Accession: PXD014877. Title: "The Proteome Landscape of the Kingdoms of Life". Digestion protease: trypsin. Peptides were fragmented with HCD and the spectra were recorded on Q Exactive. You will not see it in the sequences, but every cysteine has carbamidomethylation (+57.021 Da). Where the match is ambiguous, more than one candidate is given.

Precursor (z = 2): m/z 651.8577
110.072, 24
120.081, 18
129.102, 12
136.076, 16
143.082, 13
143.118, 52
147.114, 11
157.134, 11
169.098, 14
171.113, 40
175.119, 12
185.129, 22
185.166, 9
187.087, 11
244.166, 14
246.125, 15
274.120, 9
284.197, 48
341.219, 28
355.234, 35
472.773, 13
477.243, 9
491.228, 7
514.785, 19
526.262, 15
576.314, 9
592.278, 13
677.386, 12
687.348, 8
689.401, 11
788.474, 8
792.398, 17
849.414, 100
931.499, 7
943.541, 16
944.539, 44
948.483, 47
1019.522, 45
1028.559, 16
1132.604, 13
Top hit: AVIAVGSLTCSPK (very high, 99%)
Chemical formula: C56H99N15O18S
Matched intensity: 62%
Cleavages seen: 9 of 12
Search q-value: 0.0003
Order taken from the database: A1-V2, S7-L8, C10-S11
Explained peaks:
| m/z | ion |
|---|---|
| 147.11 | y1 |
| 244.17 | y2 |
| 491.23 | y4 |
| 592.28 | y5 |
| 792.40 | y7 |
| 849.41 | y8 |
| 948.48 | y9 |
| 1019.52 | y10 |
| 1132.60 | y11 |
| 171.11 | b2 |
| 284.20 | b3 |
| 355.23 | b4 |
| 129.10 | y1-H2O |
| 687.35 | y6-H2O |
| 143.12 | a2 |
| 157.13 | int. IA-CO |
| 185.13 | int. IA |
| 341.22 | int. IAVG |